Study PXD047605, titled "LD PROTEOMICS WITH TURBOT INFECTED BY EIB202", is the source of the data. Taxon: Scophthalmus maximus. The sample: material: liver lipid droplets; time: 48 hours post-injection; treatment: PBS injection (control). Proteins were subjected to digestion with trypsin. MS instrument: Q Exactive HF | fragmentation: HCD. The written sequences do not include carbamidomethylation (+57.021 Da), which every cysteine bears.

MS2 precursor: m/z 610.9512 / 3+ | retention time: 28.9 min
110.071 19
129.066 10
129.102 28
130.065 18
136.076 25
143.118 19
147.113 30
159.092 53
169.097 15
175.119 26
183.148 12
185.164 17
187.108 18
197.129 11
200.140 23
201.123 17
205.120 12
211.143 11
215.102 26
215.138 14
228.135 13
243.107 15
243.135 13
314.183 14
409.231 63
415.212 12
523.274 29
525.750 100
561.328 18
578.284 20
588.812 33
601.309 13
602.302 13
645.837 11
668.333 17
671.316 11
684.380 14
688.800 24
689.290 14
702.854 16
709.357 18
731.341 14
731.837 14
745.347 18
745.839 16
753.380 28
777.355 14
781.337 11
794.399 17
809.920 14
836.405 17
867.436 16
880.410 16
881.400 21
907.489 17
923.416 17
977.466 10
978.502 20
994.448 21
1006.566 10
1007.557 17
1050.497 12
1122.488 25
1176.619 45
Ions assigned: {"y1": 175.119, "y3": 409.231, "y3²⁺": 205.120, "y4": 523.274, "y5": 709.357, "y7": 881.400, "y11²⁺": 688.800, "y12²⁺": 745.347, "y15²⁺": 880.410, "b2": 129.066, "b3": 243.107, "b11": 1122.488, "immonium H": 110.071, "immonium W": 159.092}
Matches: {"AGNVLHDGWGDWNPHR": "99%"}
Modified residues: none; Chemical formula: C81H111N27O23; Precursor error: -1.6 ppm; Share of listed intensity explained: 27%; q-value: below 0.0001; Neutral mass: 1829.832 Da; Stretches of unproven order: H6-W9, G10-D11, P14-H15
Probable co-eluting peptide: VDLTNNPTAIEHIHMK (3+), giving y1 147.113, b2 215.102, y3 415.212, y6 794.399, y7 907.489, y10 1176.619